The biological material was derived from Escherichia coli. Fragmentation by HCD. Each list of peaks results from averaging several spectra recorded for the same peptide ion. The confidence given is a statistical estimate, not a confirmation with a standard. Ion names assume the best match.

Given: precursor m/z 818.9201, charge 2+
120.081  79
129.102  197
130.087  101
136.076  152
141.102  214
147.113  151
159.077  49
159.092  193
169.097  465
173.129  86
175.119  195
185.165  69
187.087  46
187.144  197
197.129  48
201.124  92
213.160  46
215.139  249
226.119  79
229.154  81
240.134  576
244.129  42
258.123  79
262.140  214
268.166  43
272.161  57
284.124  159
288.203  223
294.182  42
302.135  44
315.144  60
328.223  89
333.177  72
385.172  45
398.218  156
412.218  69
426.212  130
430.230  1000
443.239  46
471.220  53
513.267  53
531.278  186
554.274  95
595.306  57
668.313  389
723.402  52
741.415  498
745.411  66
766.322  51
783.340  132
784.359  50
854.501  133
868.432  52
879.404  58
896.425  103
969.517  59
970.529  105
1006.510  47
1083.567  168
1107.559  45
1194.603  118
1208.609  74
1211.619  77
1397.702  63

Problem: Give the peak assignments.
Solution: 129.10 = y1-18; 130.09 = y1-17; 141.10 = a2; 147.11 = y1; 159.09 = imm(W); 169.10 = b2; 187.14 = int. LT-28; 197.13 = int. LT-18; 215.14 = int. LT; 240.13 = b3; 244.13 = y2-18; 258.12 = int. AW; 262.14 = y2; 284.12 = int. PAD; 315.14 = int. WQ; 333.18 = y3; 385.17 = int. TPAD; 398.22 = a4; 412.22 = y4-18; 426.21 = b4; 430.23 = y4; 471.22 = int. QNDL; 513.27 = y5-18; 531.28 = y5; 554.27 = b5; 595.31 = int. PLTPAD; 668.31 = b6; 723.40 = y7-18; 741.42 = y7; 766.32 = b7-17; 783.34 = b7; 854.50 = y8; 868.43 = a8; 879.40 = b8-17; 896.43 = b8; 969.52 = y9; 1083.57 = y10; 1194.60 = y11-17; 1211.62 = y11; 1397.70 = y12

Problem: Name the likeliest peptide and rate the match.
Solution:
1. PAAWQNDLPLTPADK, probability 0.99

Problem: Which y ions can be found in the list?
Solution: y1, y2, y3, y4, y5, y7, y8, y9, y10, y11 and y12.

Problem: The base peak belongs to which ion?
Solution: Ion y4 is the peak at m/z 430.230: the last 4 residues (PADK), charge 1+.

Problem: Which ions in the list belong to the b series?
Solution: b2, b3, b4, b5, b6, b7 and b8.

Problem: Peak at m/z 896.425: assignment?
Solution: m/z 896.425: b8, the first 8 residues (PAAWQNDL), charge 1+.